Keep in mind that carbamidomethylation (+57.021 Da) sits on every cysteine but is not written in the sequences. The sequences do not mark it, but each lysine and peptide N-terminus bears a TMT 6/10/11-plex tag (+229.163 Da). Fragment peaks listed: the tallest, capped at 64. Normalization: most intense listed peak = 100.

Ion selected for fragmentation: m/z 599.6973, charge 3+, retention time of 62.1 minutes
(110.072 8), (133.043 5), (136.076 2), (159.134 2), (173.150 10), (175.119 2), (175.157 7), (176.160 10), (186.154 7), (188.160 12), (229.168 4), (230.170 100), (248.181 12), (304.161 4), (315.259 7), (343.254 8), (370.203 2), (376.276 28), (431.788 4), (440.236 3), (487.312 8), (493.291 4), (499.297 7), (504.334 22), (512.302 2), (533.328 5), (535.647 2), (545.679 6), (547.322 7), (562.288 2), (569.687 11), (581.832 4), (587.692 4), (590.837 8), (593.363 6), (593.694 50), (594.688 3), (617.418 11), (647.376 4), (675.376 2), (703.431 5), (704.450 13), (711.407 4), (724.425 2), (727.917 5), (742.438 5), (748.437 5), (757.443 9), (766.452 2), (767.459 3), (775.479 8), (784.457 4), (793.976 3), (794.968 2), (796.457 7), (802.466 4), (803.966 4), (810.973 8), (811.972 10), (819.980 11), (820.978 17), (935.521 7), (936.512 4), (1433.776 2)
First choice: none found

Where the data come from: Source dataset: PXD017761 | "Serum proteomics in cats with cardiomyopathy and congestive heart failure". The material is from Felis catus. Conditions of this sample: material: serum. Proteins were proteolysed with trypsin. Recorded on Q Exactive.